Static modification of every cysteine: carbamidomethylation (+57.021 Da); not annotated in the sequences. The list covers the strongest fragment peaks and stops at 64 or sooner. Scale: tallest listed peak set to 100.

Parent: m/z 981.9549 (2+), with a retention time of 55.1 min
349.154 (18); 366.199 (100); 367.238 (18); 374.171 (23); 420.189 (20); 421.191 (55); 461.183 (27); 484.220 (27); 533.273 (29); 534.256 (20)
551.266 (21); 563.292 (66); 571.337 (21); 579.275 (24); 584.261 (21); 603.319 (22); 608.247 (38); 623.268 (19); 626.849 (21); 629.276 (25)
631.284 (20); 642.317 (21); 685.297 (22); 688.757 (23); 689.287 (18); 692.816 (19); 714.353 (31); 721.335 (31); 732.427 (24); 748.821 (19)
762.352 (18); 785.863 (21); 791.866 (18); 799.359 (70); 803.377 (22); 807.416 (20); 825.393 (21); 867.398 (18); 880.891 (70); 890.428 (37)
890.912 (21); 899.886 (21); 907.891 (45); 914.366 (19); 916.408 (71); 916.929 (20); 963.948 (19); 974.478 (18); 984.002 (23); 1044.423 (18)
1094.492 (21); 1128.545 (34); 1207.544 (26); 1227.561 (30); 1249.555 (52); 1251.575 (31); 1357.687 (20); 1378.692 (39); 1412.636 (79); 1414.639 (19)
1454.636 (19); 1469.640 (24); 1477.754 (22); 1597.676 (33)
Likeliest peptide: TMNNFLDREQYGQYAL, 99%
Intensity explained: 40%; Bonds covered: 9 of 15; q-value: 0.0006; From protein: Desmoglein-1 (DSG1, Q02413); Residues: 220-235; Organism: Homo sapiens; Precursor neutral mass: 1961.895 Da; Residues the ladder does not order: T1-N4, D7-Q10
Interpreted peaks: y3+ (366.199), y6+ (714.353), b4+ (461.183), b5+ (608.247), b6+ (721.335), b10+ (1249.555), b11+ (1412.636), b12+ (1469.640), b13+ (1597.676), b13++ (799.359), b14++ (880.891), b15++ (916.408), y5-NH3+ (534.256), y7-NH3+ (825.393), b15-NH3++ (907.891), internal QYG (349.154), internal GQYA (420.189)

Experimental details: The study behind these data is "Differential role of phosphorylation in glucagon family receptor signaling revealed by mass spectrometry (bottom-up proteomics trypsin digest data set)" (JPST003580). Sampled organism(s): Homo sapiens. Recorded for this sample: strain: FreeStyle 293-F; material: cells; treatment: glucagon (1-29); dose: 1 µM; time: 10 min. Proteins were cut into peptides with trypsin.